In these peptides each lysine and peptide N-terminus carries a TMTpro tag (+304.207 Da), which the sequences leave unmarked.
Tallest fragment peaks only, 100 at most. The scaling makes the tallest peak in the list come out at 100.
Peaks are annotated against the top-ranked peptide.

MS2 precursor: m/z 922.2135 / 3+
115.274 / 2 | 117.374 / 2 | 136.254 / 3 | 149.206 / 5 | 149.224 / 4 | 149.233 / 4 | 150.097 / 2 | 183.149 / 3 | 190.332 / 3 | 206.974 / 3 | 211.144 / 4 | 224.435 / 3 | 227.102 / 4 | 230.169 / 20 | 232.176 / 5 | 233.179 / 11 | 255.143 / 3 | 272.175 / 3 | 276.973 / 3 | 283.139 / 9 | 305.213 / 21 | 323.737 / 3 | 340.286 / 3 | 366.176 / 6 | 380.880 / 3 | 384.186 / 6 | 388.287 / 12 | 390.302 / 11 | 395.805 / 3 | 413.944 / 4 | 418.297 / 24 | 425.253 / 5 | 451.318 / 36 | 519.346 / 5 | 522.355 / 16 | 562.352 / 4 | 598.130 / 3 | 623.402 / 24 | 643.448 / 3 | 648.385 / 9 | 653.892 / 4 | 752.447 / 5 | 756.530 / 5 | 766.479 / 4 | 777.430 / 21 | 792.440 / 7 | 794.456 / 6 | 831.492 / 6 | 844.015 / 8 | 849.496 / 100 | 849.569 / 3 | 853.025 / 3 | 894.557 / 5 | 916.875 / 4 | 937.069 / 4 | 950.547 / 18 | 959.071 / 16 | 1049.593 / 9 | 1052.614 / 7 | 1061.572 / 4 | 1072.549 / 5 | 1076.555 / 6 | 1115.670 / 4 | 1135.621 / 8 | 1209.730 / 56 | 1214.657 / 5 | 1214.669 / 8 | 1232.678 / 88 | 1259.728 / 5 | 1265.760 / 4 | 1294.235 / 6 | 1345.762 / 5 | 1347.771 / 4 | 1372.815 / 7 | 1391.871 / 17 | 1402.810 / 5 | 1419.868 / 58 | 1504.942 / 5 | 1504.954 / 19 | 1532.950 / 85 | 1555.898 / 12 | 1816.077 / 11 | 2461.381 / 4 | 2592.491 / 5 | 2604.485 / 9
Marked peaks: int. PL-CO (183.149), int. PL (211.144), int. PE (227.102), int. PGQ (283.139), intact tag (305.213), int. PGQT (384.186), a1 (390.302), b1 (418.297), y5^2 (425.253), y1 (451.318), b2 (519.346), y2 (522.355), int. EK (562.352), y3 (623.402), int. KPL (643.448), b3 (648.385), b6^2 (653.892), y4 (752.447), int. KPLL (756.530), b4 (777.430), int. TEEK (792.440), y5-H2O (831.492), b10^2 (844.015), y5 (849.496), y6 (950.547), y7-NH3 (1061.572), y8 (1135.621), b5 (1209.730), y9-H2O (1214.669), y9 (1232.678), y10 (1345.762), a7 (1391.871), b7 (1419.868), a8 (1504.954), b8 (1532.950), y12 (1555.898)
Possible peptides:
#1 ITEEKPLLPGQTPETAK: 0.99
PTMs: only the fixed ones
Elemental formula: C106[13C]21H213N23[15N]6O37
Intensity explained: 74%
Backbone bonds with an ion: 16 of 16
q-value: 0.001
Peptide ends: one end was not made by the enzyme
Residues the ladder does not order: none

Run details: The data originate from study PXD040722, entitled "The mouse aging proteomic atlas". The sample is from Mus musculus. The sample: strain: C57BL/6J; genotype: wild type; mixed in run: ages 6, 15, 24 and 30 months. Cleaved with trypsin. What were the spectra measured on? Orbitrap Fusion Lumos.